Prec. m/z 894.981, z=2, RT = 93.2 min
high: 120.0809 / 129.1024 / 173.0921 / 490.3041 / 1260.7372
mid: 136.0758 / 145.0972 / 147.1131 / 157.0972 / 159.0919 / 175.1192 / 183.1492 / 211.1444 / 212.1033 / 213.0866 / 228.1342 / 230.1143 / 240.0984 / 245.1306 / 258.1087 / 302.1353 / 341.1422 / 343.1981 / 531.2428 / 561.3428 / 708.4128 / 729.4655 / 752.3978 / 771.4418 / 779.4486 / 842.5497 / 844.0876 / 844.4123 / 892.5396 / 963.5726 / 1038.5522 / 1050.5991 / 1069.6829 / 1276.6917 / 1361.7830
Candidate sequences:
1. [Carbamyl]-IINEPTAAAIAYGLGSGK	about even
Fragment ions:
129.1024  a1
1276.6917  y14
136.0758  Imm-Y
752.3978  y8
157.0972  b1
147.1131  y1

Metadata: Source organism: Sporothrix sp. Enzymatic digestion was performed using trypsin. Instrument: Orbitrap Exploris 480; fragmentation: HCD.